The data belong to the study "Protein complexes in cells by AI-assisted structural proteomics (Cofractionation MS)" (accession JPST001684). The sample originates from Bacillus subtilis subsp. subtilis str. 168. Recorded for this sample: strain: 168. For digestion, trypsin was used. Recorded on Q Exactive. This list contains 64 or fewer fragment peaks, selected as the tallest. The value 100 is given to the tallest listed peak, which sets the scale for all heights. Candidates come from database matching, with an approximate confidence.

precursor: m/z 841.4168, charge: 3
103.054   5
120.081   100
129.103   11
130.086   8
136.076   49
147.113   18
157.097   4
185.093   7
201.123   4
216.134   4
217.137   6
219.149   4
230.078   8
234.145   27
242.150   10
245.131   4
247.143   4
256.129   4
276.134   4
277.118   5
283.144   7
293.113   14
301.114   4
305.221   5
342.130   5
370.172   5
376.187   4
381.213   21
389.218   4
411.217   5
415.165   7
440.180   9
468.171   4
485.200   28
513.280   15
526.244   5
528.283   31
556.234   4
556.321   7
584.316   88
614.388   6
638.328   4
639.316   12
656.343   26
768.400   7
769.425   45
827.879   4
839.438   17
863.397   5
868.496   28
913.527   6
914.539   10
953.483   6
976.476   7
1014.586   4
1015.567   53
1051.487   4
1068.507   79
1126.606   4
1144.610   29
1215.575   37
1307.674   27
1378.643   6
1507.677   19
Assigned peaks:
* 120.081 = immonium F
* 129.103 = y(1)-H2O
* 130.086 = y(1)-NH3
* 136.076 = immonium Y
* 147.113 = y(1)
* 157.097 = PS-CO internal
* 185.093 = PS internal
* 216.134 = y(2)-H2O
* 219.149 = FV-CO internal
* 230.078 = ND internal
* 234.145 = y(2)
* 242.150 = IQ internal
* 247.143 = FV internal
* 256.129 = y(4)-NH3^2
* 276.134 = QF internal
* 277.118 = EF internal
* 293.113 = YE internal
* 301.114 = AND internal
* 370.172 = PSAN internal
* 376.187 = b(7)-NH3^2
* 381.213 = y(3)
* 389.218 = IQF internal
* 411.217 = b(8)-H2O^2
* 440.180 = FYE internal
* 485.200 = PSAND internal
* 513.280 = b(4)
* 526.244 = b(10)-NH3^2
* 528.283 = y(4)
* 556.321 = a(5)
* 584.316 = b(5)
* 638.328 = y(5)-H2O
* 639.316 = y(5)-NH3
* 656.343 = y(5)
* 768.400 = b(7)
* 769.425 = y(6)
* 827.879 = b(14)^2
* 839.438 = b(8)
* 868.496 = y(7)
* 953.483 = b(9)
* 1015.567 = y(8)
* 1051.487 = b(10)-NH3
* 1068.507 = b(10)
* 1126.606 = y(9)-H2O
* 1144.610 = y(9)
* 1215.575 = b(11)
* 1307.674 = y(10)
* 1378.643 = b(12)
* 1507.677 = b(13)
Candidate peptides:
#1 NRELAPSANDFYEFVIQFFSK (prob. 99%)
PTMs: none | Elemental formula: C118H168N28O34 | Error: +0.3 ppm | Bonds covered: 16 of 20 | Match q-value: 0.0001 | Protein: Transcriptional dual regulator GltC (gltC, P20668) | Position in protein: 275-295 | Measured neutral mass: 2521.229 Da | Residues the ladder does not order: N1-L4, P6-S7